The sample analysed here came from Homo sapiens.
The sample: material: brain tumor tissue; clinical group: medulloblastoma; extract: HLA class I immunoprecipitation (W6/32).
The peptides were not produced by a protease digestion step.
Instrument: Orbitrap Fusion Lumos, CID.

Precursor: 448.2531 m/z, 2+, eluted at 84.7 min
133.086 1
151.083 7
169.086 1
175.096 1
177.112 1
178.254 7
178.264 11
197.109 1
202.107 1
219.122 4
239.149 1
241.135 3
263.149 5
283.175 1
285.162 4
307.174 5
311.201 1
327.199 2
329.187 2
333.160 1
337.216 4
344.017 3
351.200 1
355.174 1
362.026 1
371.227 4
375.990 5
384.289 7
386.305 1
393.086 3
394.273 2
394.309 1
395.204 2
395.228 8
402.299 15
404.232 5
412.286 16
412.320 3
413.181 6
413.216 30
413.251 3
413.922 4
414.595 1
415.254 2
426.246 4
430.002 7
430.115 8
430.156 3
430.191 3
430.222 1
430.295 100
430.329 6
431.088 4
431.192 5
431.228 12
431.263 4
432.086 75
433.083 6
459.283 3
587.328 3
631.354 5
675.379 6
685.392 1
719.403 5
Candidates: no peptide assigned
Observed mass: 894.492 Da